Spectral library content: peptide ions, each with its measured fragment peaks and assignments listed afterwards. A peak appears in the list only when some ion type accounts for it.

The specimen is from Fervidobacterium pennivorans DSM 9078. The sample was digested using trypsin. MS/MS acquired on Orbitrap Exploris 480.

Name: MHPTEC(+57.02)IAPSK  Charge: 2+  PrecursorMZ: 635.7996
<pre>
129.102/11 y(1)-H2O
130.087/3 y(1)-NH3
147.113/9 y(1)
171.113/2 int PT-CO
185.091/3 int PS
199.108/2 int PT
234.146/5 y(2)
235.119/3 int HP
241.112/24 a(2)
269.107/100 b(2)
310.138/3 int PTE-H2O
313.187/3 y(3)-H2O
328.150/5 int PTE
331.198/22 y(3)
402.235/12 y(4)
488.179/10 int PTEC(+57.02)
501.749/7 y(9)^2
561.278/4 y(10)-H2O^2
570.274/4 y(10)^2
601.264/7 int PTEC(+57.02)I
672.301/18 int PTEC(+57.02)IA
675.348/3 y(6)
756.282/3 b(6)
804.396/3 y(7)
869.357/2 b(7)
905.439/6 y(8)
984.488/4 y(9)-H2O
1002.492/79 y(9)
</pre>
ID confidence: 99%

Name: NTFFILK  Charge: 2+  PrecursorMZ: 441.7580
<pre>
120.081/100 imm. F
129.102/68 y(1)-H2O
130.086/61 y(1)-NH3
147.113/84 y(1)
188.103/50 a(2)
198.088/11 b(2)-H2O
199.181/20 int IL-CO
216.098/21 b(2)
227.174/8 int IL
242.187/12 y(2)-H2O
260.197/78 y(2)
261.161/19 int FI
267.149/19 int FF-CO
295.143/34 int FF
345.156/11 b(3)-H2O
346.141/9 b(3)-NH3
373.283/33 y(3)
408.225/28 int FFI
492.219/7 b(4)-H2O
493.209/9 b(4)-NH3
520.347/63 y(4)
667.418/38 y(5)
768.470/12 y(6)
</pre>
ID confidence: 99%

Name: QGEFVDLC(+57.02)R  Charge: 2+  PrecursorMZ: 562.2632
<pre>
120.081/100 imm. F
133.043/5 imm. C(cam)
158.092/8 a(2)
168.077/23 b(2)-H2O
169.061/11 b(2)-NH3
175.119/22 y(1)
186.088/11 b(2)
219.149/13 int FV-CO
247.144/3 int FV
249.123/2 int EF-CO
277.119/3 int EF
297.119/12 b(3)-H2O
298.102/19 b(3)-NH3
315.130/11 b(3)
318.122/10 y(2)-NH3
335.149/11 y(2)
362.171/3 int FVD
431.206/3 y(3)-NH3
444.185/6 b(4)-H2O
445.170/9 b(4)-NH3
448.233/44 y(3)
543.254/3 b(5)-H2O
545.245/3 y(4)-H2O
546.232/4 y(4)-NH3
553.257/43 prec-H2O^2
658.280/9 b(6)-H2O
662.328/47 y(5)
809.396/40 y(6)
920.430/4 y(7)-H2O
938.438/21 y(7)
995.460/19 y(8)
</pre>
ID confidence: 99%